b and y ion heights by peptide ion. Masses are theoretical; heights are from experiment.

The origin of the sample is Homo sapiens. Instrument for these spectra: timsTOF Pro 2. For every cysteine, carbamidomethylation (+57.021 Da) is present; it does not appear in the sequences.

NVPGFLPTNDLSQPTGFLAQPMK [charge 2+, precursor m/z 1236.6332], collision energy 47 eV
375.206,0.41 y3
503.265,0.69 y4
515.261,1.00 b5
574.302,0.27 y5
628.345,0.99 b6
687.386,0.51 y6
940.489,0.32 b9
1055.516,0.81 b10
1089.576,0.77 y10
1168.600,0.63 b11
1383.690,0.68 b13

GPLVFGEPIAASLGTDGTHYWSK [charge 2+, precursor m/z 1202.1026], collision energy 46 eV
367.234,0.64 b4
571.324,0.74 b6
583.287,0.82 y4
700.366,1.00 b7
797.419,0.78 b8
878.416,0.59 y7
910.503,0.13 b9
1052.578,0.54 b11
1094.490,0.46 y9
1139.609,0.14 b12
1151.512,0.45 y10
1493.702,0.53 y14

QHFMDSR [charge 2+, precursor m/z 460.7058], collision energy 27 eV
262.151,0.36 y2
266.125,0.22 b2
377.178,0.29 y3
413.193,0.22 b3
508.218,0.47 y4
655.287,1.00 y5
659.261,0.38 b5
792.346,0.27 y6

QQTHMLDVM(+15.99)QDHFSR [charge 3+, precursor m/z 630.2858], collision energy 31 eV
409.219,0.48 y3
427.695,0.70 b7++
468.703,0.55 y7++
477.229,0.79 b8++
495.231,0.87 b4
518.237,0.70 y8++
546.278,0.80 y4
550.747,0.61 b9++
626.271,0.20 b5
632.293,1.00 y10++
661.305,0.47 y5
697.813,0.89 y11++
739.356,0.30 b6
740.819,0.21 b12++
766.343,0.60 y12++
789.364,0.20 y6
816.867,0.66 y13++
854.383,0.51 b7
953.451,0.08 b8
1035.468,0.39 y8
1150.495,0.39 y9

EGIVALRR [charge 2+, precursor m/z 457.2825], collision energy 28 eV
300.155,0.23 b3
331.220,0.25 y2
399.224,0.29 b4
444.304,0.15 y3
470.261,0.30 b5
515.341,1.00 y4
614.410,0.96 y5
727.494,0.32 y6
739.446,0.53 b7
784.515,0.19 y7

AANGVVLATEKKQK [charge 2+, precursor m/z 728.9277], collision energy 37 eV
257.124,1.00 b3
314.146,0.08 b4
403.266,0.38 y3
413.214,0.62 b5
512.283,0.64 b6
531.361,0.23 y4
625.367,0.09 b7
660.404,0.09 y5
696.404,0.35 b8
761.452,0.48 y6
797.452,0.40 b9
832.489,0.95 y7
926.494,0.45 b10
945.573,0.53 y8
1044.641,0.66 y9
1054.589,0.10 b11
1143.710,0.35 y10
1182.684,0.41 b12
1200.731,0.34 y11
1310.743,0.10 b13

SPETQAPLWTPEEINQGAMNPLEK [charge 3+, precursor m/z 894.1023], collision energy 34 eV
276.155,0.38 y2
415.182,0.26 b4
486.292,0.35 y4
494.250,0.33 y9++
543.241,0.33 b5
551.271,0.69 y10++
600.335,0.35 y5
607.814,0.35 y11++
614.278,0.85 b6
672.335,0.51 y12++
711.331,0.29 b7
731.376,0.81 y6
785.383,1.00 y14++
802.413,0.29 y7
824.415,0.51 b8
835.906,0.37 y15++
859.434,0.83 y8
928.946,0.29 y16++
985.488,0.06 y17++
987.493,0.30 y9
1010.494,0.56 b9
1034.014,0.61 y18++
1069.533,0.38 y19++
1101.536,0.35 y10
1111.542,0.39 b10
1208.595,0.08 b11
1214.620,0.16 y11
1248.607,0.29 y22++
1337.637,0.07 b12
1343.662,0.28 y12
1466.680,0.14 b13
1569.758,0.31 y14

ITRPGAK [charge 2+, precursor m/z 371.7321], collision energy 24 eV
275.171,0.35 y3
371.240,0.33 b3
372.224,0.61 y4
468.293,0.28 b4
525.314,0.42 b5
528.325,0.28 y5
596.352,0.95 b6
629.373,1.00 y6

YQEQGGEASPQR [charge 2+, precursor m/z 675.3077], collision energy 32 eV
292.129,0.86 b2
400.230,0.41 y3
421.172,0.31 b3
487.262,0.32 y4
549.230,0.20 b4
558.299,0.47 y5
606.252,0.11 b5
663.273,0.22 b6
687.342,0.20 y6
744.363,0.37 y7
792.316,0.14 b7
801.385,0.35 y8
863.353,0.22 b8
929.444,0.36 y9
950.385,0.19 b9
1058.486,1.00 y10
1186.545,0.12 y11

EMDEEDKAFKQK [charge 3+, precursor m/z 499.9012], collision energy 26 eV
311.190,0.57 y5++
403.266,0.32 y3
432.751,0.44 y7++
497.272,0.44 y8++
550.335,0.42 y4
561.793,0.85 y9++
619.307,1.00 y10++
676.295,0.31 b11++
684.827,0.71 y11++
749.229,0.23 b6
864.494,0.22 y7
993.536,0.14 y8

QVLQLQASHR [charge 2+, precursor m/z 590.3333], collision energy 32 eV
228.134,0.16 b2
312.178,0.16 y2
341.218,0.23 b3
399.210,0.17 y3
469.277,0.14 b4
470.247,0.60 y4
582.361,0.15 b5
598.306,0.78 y5
711.390,0.82 y6
781.457,0.08 b7
839.448,0.52 y7
868.489,0.11 b8
952.532,1.00 y8
1005.548,0.16 b9
1051.601,0.04 y9

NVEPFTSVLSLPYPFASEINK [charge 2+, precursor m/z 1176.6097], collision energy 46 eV
343.161,0.76 b3
374.240,1.00 y3
440.214,0.93 b4
503.282,0.11 y4
587.282,0.85 b5
590.314,0.35 y5
661.352,0.69 y6
874.430,0.62 b8
905.473,0.47 y8
987.515,0.35 b9
1068.536,0.26 y9
1074.547,0.26 b10
1165.589,0.61 y10
1187.631,0.11 b11
1365.705,0.52 y12

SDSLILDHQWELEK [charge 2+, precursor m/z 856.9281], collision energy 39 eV
276.155,0.60 y2
290.098,0.64 b3
389.239,0.49 y3
403.182,0.67 b4
516.266,1.00 b5
518.282,0.47 y4
629.350,0.48 b6
704.361,0.29 y5
744.377,0.26 b7
832.420,0.38 y6
881.436,0.71 b8
969.479,0.44 y7
1009.495,0.51 b9
1084.506,0.61 y8
1195.574,0.26 b10
1197.590,0.40 y9
1310.674,0.31 y10
1324.617,0.45 b11